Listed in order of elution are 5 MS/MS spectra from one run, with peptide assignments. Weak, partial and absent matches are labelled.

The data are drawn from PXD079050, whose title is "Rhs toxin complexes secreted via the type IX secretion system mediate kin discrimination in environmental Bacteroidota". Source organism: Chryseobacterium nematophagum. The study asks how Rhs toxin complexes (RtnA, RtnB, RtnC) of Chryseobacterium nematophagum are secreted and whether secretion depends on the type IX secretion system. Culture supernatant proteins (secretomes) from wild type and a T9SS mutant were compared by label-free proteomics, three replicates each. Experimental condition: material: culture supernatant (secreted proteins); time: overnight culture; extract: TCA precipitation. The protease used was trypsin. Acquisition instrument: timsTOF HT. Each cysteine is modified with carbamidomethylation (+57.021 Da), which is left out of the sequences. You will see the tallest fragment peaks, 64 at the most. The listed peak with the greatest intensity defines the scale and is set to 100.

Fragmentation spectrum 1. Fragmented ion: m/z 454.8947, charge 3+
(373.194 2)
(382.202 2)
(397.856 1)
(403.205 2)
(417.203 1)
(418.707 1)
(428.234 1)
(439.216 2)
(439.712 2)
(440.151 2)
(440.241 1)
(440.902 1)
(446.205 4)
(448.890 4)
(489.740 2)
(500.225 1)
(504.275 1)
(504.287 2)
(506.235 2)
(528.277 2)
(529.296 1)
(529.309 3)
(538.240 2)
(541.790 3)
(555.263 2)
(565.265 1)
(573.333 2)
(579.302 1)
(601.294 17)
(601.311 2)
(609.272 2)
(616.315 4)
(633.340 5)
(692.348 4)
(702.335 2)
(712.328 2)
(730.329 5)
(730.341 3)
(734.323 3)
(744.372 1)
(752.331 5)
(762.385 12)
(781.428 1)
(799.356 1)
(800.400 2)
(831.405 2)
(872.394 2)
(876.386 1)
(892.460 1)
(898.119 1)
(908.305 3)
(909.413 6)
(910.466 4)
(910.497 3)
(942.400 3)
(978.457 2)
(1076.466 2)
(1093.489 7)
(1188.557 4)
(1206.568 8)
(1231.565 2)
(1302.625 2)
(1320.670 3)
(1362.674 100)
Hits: unknown

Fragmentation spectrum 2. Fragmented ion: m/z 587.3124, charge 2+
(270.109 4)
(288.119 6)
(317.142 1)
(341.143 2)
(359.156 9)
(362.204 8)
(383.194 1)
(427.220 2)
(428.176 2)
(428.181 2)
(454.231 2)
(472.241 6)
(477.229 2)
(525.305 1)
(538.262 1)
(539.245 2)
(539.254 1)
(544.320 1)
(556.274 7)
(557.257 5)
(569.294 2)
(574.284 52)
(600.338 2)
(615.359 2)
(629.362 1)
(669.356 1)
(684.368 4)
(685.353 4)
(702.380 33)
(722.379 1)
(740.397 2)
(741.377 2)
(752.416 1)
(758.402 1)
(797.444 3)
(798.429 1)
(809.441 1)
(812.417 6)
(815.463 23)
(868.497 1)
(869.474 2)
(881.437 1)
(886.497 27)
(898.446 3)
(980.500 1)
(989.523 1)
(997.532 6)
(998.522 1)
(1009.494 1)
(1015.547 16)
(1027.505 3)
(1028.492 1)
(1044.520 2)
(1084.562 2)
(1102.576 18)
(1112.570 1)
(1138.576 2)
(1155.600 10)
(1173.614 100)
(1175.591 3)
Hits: no reliable match

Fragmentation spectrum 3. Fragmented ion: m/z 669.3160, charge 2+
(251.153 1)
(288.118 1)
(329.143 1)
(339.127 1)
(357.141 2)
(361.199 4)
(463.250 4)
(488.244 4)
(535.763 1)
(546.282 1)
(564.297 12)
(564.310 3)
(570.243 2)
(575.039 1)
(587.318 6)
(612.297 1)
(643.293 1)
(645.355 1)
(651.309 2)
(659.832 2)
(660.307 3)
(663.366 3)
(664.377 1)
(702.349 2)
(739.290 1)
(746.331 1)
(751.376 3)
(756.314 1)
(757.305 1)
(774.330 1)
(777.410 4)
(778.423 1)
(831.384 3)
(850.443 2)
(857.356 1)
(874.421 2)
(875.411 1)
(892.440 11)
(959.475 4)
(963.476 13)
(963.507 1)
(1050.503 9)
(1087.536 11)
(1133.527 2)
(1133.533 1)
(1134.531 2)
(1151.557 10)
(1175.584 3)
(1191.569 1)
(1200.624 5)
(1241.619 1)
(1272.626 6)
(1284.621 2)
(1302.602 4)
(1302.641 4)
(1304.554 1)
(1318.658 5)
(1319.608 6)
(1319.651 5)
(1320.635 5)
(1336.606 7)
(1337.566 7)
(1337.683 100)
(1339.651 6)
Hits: unidentified
Part of the spectrum fits: HIQKEDVPSER, charge 2, m/z 669.34; its peaks: b2 (251.153) | y4 (488.244) | y5 (587.318) | b6 (751.376) | y7 (831.384) | b7 (850.443) | y8 (959.475) | y9 (1087.536) | y10 (1200.624)

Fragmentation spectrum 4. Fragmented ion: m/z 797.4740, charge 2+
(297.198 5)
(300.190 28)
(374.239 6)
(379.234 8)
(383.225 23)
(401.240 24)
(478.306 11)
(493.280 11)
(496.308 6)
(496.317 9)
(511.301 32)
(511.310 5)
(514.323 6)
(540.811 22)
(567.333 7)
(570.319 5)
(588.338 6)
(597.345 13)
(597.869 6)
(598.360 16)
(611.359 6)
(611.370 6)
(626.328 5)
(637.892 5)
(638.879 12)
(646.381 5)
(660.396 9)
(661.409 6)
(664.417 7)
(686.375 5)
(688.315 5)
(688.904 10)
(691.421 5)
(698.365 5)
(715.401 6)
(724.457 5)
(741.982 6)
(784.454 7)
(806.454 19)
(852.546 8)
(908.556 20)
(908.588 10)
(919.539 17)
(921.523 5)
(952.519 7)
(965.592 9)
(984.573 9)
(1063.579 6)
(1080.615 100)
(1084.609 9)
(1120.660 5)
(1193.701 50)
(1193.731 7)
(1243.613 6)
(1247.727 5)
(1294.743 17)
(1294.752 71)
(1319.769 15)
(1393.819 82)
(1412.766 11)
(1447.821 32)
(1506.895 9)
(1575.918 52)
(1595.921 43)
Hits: unidentified

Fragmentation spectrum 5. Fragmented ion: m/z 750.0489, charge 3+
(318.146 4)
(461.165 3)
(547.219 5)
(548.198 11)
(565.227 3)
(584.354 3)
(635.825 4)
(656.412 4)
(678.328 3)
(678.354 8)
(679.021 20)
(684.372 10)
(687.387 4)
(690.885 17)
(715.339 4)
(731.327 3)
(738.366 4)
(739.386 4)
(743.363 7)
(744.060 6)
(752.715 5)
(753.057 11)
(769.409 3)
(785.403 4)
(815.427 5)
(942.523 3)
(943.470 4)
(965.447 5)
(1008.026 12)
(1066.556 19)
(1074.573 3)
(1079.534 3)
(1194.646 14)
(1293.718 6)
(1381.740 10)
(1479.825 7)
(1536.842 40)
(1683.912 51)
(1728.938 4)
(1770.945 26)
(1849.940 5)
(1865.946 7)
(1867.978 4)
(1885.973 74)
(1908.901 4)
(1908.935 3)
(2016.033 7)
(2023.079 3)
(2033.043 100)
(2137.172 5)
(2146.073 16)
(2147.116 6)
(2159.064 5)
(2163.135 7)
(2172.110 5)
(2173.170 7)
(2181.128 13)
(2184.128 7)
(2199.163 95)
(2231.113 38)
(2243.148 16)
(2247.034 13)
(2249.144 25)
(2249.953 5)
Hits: none found
Part of the spectrum fits: TNFNSFGVSVKPGLDYFLNK, charge 3, m/z 749.72; its peaks: y5 (684.372) | y9 (1066.556) | y10 (1194.646) | y11 (1293.718) | y13 (1479.825) | y14 (1536.842) | y15 (1683.912) | y16 (1770.945)